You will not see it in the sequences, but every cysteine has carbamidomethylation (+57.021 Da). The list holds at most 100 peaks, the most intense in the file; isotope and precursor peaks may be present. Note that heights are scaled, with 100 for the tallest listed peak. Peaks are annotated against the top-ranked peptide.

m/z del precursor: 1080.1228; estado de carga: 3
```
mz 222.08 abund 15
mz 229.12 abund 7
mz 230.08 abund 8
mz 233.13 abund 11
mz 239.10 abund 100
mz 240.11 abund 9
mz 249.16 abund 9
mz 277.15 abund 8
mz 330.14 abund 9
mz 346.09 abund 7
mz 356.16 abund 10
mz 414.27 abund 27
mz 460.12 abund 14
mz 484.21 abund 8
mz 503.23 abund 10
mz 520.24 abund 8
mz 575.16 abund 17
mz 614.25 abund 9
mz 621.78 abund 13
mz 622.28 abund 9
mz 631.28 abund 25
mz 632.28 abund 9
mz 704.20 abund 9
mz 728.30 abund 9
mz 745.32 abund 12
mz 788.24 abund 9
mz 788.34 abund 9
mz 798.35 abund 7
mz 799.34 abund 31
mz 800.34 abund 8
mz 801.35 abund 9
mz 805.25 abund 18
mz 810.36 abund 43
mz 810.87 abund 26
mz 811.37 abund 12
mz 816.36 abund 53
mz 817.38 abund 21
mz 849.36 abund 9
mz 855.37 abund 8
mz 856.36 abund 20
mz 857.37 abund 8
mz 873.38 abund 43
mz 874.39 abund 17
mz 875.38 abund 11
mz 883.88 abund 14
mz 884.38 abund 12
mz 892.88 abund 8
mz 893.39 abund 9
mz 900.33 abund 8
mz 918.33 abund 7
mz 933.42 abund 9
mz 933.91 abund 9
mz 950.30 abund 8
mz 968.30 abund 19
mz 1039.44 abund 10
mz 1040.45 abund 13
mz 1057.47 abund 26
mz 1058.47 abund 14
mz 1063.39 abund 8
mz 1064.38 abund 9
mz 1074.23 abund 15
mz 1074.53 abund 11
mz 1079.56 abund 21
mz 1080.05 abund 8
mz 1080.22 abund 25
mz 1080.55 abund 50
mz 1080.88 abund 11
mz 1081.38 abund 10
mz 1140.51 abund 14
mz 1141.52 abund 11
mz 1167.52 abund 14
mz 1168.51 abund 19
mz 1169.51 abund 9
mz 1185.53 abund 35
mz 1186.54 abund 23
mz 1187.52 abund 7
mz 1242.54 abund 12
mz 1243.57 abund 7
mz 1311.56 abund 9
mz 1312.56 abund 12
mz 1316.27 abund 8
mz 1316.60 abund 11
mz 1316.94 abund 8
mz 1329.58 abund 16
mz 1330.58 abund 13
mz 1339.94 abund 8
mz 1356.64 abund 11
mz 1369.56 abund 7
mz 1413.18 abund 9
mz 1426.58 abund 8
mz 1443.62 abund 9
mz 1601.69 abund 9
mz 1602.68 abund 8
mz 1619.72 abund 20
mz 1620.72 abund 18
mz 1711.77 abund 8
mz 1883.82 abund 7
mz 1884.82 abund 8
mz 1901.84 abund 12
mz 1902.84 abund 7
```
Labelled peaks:
1329.58  y22 2+
1443.62  y24 2+ +LD
239.10  b2 +GT(ph)
728.30  b6
856.36  b7 +Q
1242.54  b10 +KEE
621.78  b10 2+
799.34  b13 2+ +KPM
873.38  b14 2+ +M(ox)
1064.38  y9-NH3
950.30  y17-H3PO4 2+
1369.56  b12-H3PO4
900.33  b23-H3PO4 3+
1063.39  y18 2+ or y9-H2O
1074.23  precursor-H2O 3+
857.37  b7 iso1
1243.57  b10 iso1
Candidate: GT(ph)NLDM(ox)QKEEKPMM(ox)LGQNDIDES(ph)GLPR
Confidence: very low
Next best: GT(ph)NLDM(ox)QKEEKPM(ox)MLGQNDIDES(ph)GLPR (very low)
Too few site-determining ions to place the modification firmly.
Measured neutral mass: 3237.347 Da

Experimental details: In terms of species, the sample is from Homo sapiens. Purified exosomes lysed and sonicated, SDS-PAGE, colloidal Coomassie staining, gel slicing, in-gel trypsin digestion; nanoLC C18 (500 mm) 120 min acetonitrile/formic acid gradient; Q Exactive Plus, top-15 HCD data-dependent acquisition. Recorded for this sample: strain: MCF7; material: exosomes. Fragment tolerance: 0.5 m/z.